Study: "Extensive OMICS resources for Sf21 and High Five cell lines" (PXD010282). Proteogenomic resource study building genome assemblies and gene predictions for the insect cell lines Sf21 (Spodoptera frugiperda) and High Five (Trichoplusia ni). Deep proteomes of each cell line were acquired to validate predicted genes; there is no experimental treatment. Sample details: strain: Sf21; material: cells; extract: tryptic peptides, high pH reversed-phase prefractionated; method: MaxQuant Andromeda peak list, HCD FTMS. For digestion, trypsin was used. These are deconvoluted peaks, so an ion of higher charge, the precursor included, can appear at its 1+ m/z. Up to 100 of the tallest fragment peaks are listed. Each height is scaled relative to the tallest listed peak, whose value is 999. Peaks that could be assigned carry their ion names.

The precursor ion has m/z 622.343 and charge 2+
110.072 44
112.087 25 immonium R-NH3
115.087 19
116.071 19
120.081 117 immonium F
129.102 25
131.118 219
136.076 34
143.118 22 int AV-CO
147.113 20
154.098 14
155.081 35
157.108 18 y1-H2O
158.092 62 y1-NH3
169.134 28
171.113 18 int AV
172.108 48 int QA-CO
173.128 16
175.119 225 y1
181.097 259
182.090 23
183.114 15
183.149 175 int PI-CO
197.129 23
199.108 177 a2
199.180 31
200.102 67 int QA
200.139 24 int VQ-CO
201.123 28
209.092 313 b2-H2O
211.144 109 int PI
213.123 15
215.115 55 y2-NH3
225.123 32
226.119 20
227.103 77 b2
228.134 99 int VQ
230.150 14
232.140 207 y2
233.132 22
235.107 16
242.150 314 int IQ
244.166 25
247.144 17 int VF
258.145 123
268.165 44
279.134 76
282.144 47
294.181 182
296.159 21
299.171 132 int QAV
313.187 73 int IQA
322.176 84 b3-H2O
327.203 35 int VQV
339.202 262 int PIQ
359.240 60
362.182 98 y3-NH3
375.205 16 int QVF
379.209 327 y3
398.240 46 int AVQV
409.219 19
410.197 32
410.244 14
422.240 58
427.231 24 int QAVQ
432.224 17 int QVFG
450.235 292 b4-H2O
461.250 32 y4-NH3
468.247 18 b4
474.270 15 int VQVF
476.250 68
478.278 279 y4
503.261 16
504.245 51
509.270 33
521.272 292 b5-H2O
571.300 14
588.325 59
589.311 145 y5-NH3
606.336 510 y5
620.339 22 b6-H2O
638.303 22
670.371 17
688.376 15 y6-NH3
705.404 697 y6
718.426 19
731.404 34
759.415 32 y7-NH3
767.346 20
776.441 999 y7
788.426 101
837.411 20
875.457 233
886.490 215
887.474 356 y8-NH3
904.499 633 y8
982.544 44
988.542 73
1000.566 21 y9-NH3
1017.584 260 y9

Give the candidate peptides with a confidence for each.
EPIQAVQVFGR
Match confidence: high

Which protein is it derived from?
Small ribosomal subunit protein uS9 (RpS16, Q95V31, Spodoptera frugiperda), residues 10 to 20 (other genes whose proteins hold it: 2).